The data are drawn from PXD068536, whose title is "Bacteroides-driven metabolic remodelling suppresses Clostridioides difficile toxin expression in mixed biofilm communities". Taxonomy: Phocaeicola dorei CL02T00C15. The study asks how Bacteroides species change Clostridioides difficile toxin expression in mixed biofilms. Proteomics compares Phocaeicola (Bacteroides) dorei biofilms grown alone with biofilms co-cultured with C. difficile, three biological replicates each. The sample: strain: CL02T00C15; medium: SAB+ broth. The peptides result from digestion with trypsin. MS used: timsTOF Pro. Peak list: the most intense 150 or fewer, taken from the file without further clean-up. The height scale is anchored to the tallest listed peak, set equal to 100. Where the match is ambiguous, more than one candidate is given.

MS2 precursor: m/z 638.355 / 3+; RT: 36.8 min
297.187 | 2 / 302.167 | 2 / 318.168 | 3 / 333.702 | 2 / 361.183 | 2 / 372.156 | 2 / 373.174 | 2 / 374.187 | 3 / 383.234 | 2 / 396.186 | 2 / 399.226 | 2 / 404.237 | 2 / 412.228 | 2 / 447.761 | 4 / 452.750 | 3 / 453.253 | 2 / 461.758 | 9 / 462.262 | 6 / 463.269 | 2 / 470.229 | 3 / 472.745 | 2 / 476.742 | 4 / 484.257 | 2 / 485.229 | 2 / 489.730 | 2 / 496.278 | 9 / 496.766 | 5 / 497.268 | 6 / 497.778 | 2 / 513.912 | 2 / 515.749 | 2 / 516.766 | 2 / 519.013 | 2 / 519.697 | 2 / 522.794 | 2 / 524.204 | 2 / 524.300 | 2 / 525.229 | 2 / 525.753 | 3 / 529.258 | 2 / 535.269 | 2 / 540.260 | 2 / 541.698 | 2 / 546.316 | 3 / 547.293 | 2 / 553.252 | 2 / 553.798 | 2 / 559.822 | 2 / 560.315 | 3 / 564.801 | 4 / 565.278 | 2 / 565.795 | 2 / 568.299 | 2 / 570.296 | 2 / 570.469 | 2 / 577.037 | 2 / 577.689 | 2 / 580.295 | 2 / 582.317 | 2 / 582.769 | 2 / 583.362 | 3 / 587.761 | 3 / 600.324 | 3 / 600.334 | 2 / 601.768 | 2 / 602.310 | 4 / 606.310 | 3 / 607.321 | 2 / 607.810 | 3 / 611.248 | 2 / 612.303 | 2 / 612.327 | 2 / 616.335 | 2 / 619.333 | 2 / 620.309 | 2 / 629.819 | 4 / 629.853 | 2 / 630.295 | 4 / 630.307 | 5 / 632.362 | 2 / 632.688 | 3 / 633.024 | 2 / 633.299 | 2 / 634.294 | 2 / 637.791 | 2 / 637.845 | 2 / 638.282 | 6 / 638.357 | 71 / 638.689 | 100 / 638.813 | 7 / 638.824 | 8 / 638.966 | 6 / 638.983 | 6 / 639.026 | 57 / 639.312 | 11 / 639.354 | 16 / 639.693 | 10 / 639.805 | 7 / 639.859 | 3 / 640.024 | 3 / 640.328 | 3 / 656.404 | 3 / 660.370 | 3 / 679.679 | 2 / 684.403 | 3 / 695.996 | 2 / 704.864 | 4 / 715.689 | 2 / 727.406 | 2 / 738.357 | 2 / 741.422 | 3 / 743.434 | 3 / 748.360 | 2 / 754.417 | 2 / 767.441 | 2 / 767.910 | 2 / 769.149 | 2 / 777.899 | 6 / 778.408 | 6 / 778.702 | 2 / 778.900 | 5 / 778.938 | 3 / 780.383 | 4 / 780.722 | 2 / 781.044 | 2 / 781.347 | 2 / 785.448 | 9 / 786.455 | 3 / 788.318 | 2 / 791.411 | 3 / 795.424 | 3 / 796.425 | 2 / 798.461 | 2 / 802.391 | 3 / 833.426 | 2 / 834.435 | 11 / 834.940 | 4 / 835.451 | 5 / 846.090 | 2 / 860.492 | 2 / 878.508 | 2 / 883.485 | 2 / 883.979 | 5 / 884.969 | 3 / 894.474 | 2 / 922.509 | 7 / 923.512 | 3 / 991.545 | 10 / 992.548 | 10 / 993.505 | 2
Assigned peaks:
795.42 y7+
991.55 y9+ +PV
496.28 y9++
564.80 y10++ +H
778.94 y14++
583.36 b5+
684.40 b6+ +T
785.45 b7+ +T
922.51 b8+ +H
461.76 b8++
559.82 b10++ +PV
777.90 b14++
834.44 b15++ +L
883.98 b16++ +V
333.70 b6-H2O++
767.44 b7-H2O+
452.75 b8-H2O++
704.86 b13-NH3++
656.40 a6+
632.69 parent-NH3+++
638.36 parent+++
453.25 b8-H2O++ M+1
462.26 b8++ M+1
633.02 parent-NH3+++ M+1
638.69 parent+++ M+1
786.46 b7+ M+1
796.43 y7+ M+1
834.94 b15++ M+1
923.51 b8+ M+1
992.55 y9+ M+1
Peptide matches:
* RAELLTTHPVGSYELVK: 99%
Formula: C86H141N23O26
Bond coverage: 9 of 16
Taxon: Phocaeicola dorei
Residues the ladder does not order: R1-E3, P9-V10, G11-E14